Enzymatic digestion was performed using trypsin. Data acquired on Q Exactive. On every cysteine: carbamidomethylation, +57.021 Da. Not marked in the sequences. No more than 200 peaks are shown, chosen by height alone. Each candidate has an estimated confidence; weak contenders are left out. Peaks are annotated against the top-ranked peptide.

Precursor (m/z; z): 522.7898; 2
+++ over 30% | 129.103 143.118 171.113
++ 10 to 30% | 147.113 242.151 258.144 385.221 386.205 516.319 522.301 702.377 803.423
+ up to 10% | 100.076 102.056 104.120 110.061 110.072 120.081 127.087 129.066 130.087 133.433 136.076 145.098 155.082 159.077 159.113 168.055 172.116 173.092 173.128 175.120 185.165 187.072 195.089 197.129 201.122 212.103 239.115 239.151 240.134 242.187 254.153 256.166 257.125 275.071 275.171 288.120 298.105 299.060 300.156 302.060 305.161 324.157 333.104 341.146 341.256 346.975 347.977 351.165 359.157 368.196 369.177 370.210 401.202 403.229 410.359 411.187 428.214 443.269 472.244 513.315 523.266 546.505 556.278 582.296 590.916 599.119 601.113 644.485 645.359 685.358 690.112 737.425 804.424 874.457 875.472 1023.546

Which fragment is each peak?
147.113 is y1 +K; 275.171 is y2 +Q; 403.229 is y3 +Q; 516.319 is y4 +I; 645.359 is y5 +E; 702.377 is y6 +G; 803.423 is y7 +T; 874.457 is y8 +A; 171.113 is b2 +GL; 242.151 is b3 +A; 129.103 is y1-H2O; 130.087 is y1-NH3; 258.144 is y2-NH3; 385.221 is y3-H2O; 386.205 is y3-NH3; 685.358 is y6-NH3; 143.118 is a2; 145.098 is internal AT-CO; 155.082 is internal AT-H2O; 159.077 is internal TG; 173.092 is internal AT; 187.072 is internal GE; 257.125 is internal QQ; 288.120 is internal TGE; 300.156 is internal GEI; 359.157 is internal ATGE; 370.210 is internal IQQ; 401.202 is internal TGEI; 428.214 is internal GEIQ; 102.056 is E immonium; 172.116 is b2 iso1; 804.424 is y7 iso1

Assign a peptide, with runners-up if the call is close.
#1 GLATGEIQQK, very high

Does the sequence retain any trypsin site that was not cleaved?
Missed cleavages: none.